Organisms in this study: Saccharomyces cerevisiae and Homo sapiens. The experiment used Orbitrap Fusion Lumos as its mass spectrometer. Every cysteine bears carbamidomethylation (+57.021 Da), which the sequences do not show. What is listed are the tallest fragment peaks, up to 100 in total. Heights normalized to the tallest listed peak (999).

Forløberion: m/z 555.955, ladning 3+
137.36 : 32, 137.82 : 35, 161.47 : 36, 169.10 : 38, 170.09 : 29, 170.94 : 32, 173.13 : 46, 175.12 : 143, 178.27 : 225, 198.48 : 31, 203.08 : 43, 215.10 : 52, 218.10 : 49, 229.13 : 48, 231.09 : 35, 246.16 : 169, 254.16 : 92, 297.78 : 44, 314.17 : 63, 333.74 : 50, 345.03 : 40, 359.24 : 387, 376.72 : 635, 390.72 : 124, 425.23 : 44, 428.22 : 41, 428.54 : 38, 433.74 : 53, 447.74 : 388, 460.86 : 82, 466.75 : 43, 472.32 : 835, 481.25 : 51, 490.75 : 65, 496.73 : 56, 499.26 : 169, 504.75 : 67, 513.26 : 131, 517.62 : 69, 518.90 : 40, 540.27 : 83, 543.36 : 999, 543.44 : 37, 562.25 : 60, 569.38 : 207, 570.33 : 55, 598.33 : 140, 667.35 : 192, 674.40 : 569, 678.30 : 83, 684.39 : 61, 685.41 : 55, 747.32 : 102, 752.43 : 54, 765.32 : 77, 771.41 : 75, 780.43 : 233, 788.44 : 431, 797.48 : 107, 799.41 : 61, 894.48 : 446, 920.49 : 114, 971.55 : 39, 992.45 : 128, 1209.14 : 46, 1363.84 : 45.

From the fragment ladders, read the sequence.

The precursor at m/z 555.955 with charge 3+ has a neutral mass of 1664.843 Da.

y ladder as read from the C-terminus, with water plus a proton (19.018) as the base:
y1 175.12: +156.10 = R
y2 246.16: +71.04 = A
y3 359.24: +113.08 = L/I
y4 472.32: +113.08 = L/I
y5 543.36: +71.04 = A
y6 674.40: +131.04 = M
y7 788.44: +114.04 = N
The whole peptide (MH+) lies 877.41 above the last y ion, matching a gap, not read here

We read the b series from the N-terminus, starting from a proton (1.007):
b2 254.16: +253.15 = a mass that would fit P + R
b4 428.22: +174.06 = maybe S + S
b5 499.26: +71.04 = A
b6 598.33: +99.07 = V
b7 765.32: +166.99 = S(+79.97)
b9 992.45: +227.13 = a mass that would fit A + R, or L/I + N, or Q + V

From b 765.32, y 788.44 and the neutral mass: 113.10 = L/I

Together the steps give <gap 253.15><gap 174.06>AVS[Phospho]LNMALLAR, with each open stretch written as its mass. Read L as L or I.

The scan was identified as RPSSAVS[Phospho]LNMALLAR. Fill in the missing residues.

253.15 = RP (calculated 253.154)
174.06 = SS (calculated 174.064)
The peptide's calculated mass is 1664.843 Da.

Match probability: 0.98
Peaks accounted for:
175.12	y1 +R
246.16	y2 +A
359.24	y3 +L
472.32	y4 +L
543.36	y5 +A
674.40	y6 +M
788.44	y7 +N
254.16	b2 +RP
428.22	b4 +SS
499.26	b5 +A
598.33	b6 +V
765.32	b7 +S[Phospho]
992.45	b9 +LN
496.73	b9 2+
562.25	b10 2+ +M
229.13	y2-NH3
771.41	y7-NH3
481.25	b5-H2O
667.35	b7-H3PO4
747.32	b7-H2O
780.43	b8-H3PO4
390.72	b8-H3PO4 2+
894.48	b9-H3PO4
447.74	b9-H3PO4 2+
513.26	b10-H3PO4 2+
570.33	a6
203.08	int MA